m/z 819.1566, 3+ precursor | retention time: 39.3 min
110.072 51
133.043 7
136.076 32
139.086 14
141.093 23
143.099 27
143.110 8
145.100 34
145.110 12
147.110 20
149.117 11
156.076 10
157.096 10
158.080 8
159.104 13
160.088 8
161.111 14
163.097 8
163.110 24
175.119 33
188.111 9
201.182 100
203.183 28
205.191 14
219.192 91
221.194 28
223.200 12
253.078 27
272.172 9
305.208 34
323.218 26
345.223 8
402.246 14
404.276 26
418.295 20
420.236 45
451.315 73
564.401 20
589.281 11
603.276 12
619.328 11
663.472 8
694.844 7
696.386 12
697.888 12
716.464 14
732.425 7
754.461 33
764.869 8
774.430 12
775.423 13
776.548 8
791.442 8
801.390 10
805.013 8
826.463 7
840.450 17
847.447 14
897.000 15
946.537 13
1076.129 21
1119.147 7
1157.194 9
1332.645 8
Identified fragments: [(451.315, "y1 +K(+304.21)"), (564.401, "y2 +L"), (663.472, "y3 +V"), (776.548, "y4 +L"), (805.013, "y9^2"), (420.236, "b1 +(+304.21)-D"), (619.328, "b3 +QA"), (732.425, "b4 +I"), (847.447, "b5 +D"), (697.888, "b7^2 +K(+304.21)D"), (840.450, "b10^2 +EGV"), (897.000, "b11^2 +L"), (946.537, "b12^2 +V")]
Candidate: (+304.21)-DQAIDK(+304.21)DEGVLVLK(+304.21) (confident, 99%)
Modifications: an iTRAQ 8-plex tag on the N-terminus, an iTRAQ 8-plex tag on K6 and an iTRAQ 8-plex tag on K14
Elemental formula: C88[13C]21H187N26[15N]3O33
Error: +0.7 ppm
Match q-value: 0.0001
Peptide ends: one end was not made by the enzyme
Order not shown by the fragments: Q2-A3, K6-D7, E8-V10

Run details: In terms of species, the sample is from Penaeus vannamei. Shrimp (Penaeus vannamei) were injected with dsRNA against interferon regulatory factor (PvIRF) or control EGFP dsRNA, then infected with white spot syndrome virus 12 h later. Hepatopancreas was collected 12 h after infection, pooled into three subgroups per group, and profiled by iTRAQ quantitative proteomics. Recorded for this sample: material: hepatopancreas; treatment: white spot syndrome virus infection; time: 12 h post infection. Protease used: trypsin. Instrument | Q Exactive HF.